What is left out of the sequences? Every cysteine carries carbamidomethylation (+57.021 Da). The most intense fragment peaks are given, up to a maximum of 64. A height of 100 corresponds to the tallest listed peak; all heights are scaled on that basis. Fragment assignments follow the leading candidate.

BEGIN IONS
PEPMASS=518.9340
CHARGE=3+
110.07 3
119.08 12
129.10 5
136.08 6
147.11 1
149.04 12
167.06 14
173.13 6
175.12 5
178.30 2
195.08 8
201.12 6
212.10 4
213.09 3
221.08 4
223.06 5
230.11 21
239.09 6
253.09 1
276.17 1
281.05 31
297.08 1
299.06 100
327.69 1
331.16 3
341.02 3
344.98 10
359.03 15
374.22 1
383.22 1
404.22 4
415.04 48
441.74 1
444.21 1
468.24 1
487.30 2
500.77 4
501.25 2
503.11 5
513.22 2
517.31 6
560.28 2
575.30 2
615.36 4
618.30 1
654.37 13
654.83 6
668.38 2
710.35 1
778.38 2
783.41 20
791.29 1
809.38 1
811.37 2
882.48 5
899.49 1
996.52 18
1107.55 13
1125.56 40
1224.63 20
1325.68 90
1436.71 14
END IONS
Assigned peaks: Imm-H (110.07); internal TV-CO (173.13); y1 (175.12); internal TV (201.12); b2-H2O (212.10); b2-NH3 (213.09); b2 (230.11); y2 (276.17); y5²⁺ (327.69); b3 (331.16); y3 (404.22); y7²⁺ (441.74); internal TVEN (444.21); y4 (517.31); y5 (654.37); y11-NH3²⁺ (654.83); y6 (783.41); y7 (882.48); y8 (996.52); y9-H2O (1107.55); y9 (1125.56); y10 (1224.63); y11 (1325.68); y12-NH3 (1436.71)
Possible identities: {"TQTVENVEHLQTR": "99%"}
Modified residues: none | Molecular formula: C64H107N21O24 | Calculated mass: 1553.7798 Da | Matched intensity: 49% | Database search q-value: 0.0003 | From protein: TELO2-interacting protein 1 homolog (TTI1, O43156) | Location: 24-36 | Organism: Homo sapiens

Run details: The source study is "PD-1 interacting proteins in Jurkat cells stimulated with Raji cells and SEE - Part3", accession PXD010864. The sample was taken from Homo sapiens. Conditions of this sample: strain: Jurkat T cells with Raji B cells; material: cell lysate; extract: Strep-Tactin affinity purification of PD-1 complexes. Proteins were proteolysed with trypsin. Data were collected on Orbitrap Fusion Lumos. Multiply charged fragments may be listed at their singly charged m/z, since the data were charge-deconvoluted.